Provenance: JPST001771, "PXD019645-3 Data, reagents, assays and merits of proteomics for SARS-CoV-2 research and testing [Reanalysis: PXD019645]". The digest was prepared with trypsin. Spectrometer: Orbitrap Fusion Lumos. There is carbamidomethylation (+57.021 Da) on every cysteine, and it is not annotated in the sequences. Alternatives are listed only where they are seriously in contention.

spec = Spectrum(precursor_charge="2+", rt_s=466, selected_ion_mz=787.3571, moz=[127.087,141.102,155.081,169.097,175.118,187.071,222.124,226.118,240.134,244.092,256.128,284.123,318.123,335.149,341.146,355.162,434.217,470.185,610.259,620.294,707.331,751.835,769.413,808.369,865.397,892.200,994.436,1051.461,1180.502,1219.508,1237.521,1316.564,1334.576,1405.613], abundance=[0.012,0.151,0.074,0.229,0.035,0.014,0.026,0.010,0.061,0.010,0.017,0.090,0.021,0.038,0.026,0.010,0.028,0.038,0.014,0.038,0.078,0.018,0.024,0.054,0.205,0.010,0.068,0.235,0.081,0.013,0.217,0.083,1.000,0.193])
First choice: APAPGEGEGTSWVCR [very strong]
Modified residues: only the fixed ones | Elemental formula: C66H100N20O23S | Monoisotopic mass: 1572.6991 Da | Mass error: +0.4 ppm | Neutral mass: 1572.700 Da
Fragment assignments: 127.09: internal PG-CO, 141.10: a2, 155.08: internal PG, 169.10: b2, 175.12: y1, 187.07: internal GE, 222.12: b3-H2O, 226.12: internal APG, 240.13: b3, 244.09: internal GEG, 284.12: internal PGE, 318.12: y2-NH3, 335.15: y2, 341.15: internal PGEG, 355.16: internal APGE, 434.22: y3, 470.19: internal PGEGE, 610.26: y11-H2O++, 620.29: y4, 707.33: y5, 751.84: y14++, 808.37: y6, 865.40: y7, 994.44: y8, 1051.46: y9, 1180.50: y10, 1219.51: y11-H2O, 1237.52: y11, 1316.56: y12-H2O, 1334.58: y12, 1405.61: y13